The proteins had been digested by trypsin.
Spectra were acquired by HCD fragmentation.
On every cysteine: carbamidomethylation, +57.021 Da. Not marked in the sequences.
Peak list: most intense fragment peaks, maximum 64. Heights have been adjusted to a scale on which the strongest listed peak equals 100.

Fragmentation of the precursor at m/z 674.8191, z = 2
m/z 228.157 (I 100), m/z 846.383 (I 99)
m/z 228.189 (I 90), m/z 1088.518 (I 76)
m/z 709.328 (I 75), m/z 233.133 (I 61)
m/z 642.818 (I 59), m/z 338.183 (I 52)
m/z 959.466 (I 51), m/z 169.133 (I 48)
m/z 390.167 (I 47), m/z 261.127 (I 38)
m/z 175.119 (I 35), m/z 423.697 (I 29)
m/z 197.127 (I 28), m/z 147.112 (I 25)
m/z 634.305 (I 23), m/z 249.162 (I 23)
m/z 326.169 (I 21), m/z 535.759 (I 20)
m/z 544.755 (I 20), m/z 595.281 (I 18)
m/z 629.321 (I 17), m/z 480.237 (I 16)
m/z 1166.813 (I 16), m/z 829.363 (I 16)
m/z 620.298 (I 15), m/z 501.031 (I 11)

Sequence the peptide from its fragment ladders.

A neutral mass of 1347.624 Da follows from the precursor at m/z 674.8191 with charge 2+.

y-ion series, C-terminus onward, starting at 19.018 (water plus a proton):
y1 175.119: +156.101 = R
y2 338.183: +163.064 = Y
y4 595.281: +257.098 = tentatively A + W, or C(+57.02) + P, or E + Q, order unknown
y5 709.328: +114.047 = N
y6 846.383: +137.055 = H
y7 959.466: +113.083 = L/I
y8 1088.518: +129.052 = E
From the last y ion to the whole peptide (MH+): 260.11 = tentatively L/I + M(+15.99), or P + Y, order unknown

b series, reading in from the N-terminus, initial value a proton (1.007):
b2 261.127: +260.120 = tentatively L/I + M(+15.99), or P + Y, order unknown
b3 390.167: +129.040 = E

Putting the steps together: [260.120]ELHN[257.098]YR. This is not a full sequence. L = Leu or Ile.

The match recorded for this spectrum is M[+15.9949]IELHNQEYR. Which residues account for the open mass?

M[+15.9949]I weighs 260.119, for the gap of 260.120.
QE weighs 257.101, for the gap of 257.098.
Its calculated mass is 1347.624 Da, and the precursor gives 1347.624.

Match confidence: secure, 99%
Explained peaks: y6 846.383; y8 1088.518; y5 709.328; a2 233.133; precursor-CH4SO++ 642.818; y2 338.183; y7 959.466; b3 390.167; b2 261.127; y1 175.119; y6++ 423.697; b2-CH4SO 197.127; b3-CH4SO 326.169; y8-H2O++ 535.759; y8++ 544.755; y4 595.281; y7++ 480.237; y6-NH3 829.363